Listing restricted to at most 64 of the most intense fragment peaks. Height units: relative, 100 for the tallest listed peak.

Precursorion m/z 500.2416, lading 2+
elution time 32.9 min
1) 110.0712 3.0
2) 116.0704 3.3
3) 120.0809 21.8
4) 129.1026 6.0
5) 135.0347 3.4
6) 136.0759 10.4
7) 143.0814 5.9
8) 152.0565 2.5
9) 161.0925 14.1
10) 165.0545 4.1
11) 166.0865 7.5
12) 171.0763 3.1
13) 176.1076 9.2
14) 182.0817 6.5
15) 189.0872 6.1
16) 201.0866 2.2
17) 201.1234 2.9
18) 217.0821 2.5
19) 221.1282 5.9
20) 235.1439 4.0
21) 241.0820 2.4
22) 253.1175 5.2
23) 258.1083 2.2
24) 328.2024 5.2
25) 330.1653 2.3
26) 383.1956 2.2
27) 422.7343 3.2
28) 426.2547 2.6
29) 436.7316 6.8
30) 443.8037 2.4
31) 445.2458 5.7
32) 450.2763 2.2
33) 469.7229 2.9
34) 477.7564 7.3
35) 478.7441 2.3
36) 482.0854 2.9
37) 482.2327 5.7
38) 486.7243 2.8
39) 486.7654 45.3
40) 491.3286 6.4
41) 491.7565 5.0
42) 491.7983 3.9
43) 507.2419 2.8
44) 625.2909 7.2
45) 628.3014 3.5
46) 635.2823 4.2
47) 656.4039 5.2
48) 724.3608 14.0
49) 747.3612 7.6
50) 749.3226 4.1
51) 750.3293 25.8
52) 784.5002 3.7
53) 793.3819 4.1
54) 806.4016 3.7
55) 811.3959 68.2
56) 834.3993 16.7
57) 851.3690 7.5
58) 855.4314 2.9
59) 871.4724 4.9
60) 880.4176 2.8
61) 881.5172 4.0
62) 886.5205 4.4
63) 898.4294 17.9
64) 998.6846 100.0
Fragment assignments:
- 166.0865: y1+ +F
- 253.1175: y2+ +S
- 625.2909: y5+ +RES
- 724.3608: y6+ +V
- 811.3959: y7+ +S
- 898.4294: y8+ +S
- 189.0872: b2+ +TS
- 747.3612: b7+
- 834.3993: b8+ +S
- 793.3819: y7-H2O+
- 880.4176: y8-H2O+
- 171.0763: b2-H2O+
- 258.1083: b3-H2O+
- 161.0925: a2+
- 806.4016: a8+
- 120.0809: immonium F
Candidate: TSSVRESSF
Match confidence: 99%
Theoretical neutral mass: 998.4669 Da
Mass error: +1.8 ppm
Matched intensity: 36%
Backbone bonds with an ion: 6 of 8
Protein: NADPH--cytochrome P450 reductase (POR, P16435)
Location: 61-69
Protein's organism: Homo sapiens
Observed mass: 998.469 Da

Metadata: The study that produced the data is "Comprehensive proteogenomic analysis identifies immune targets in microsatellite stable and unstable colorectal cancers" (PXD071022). The sample under study is from Homo sapiens. Experimental condition: material: primary tumor tissue (colon); clinical group: colorectal signet ring cell carcinoma; extract: HLA class I peptides (W6/32 immunoprecipitation). Digestion enzyme: none used. Acquisition instrument: Orbitrap Ascend.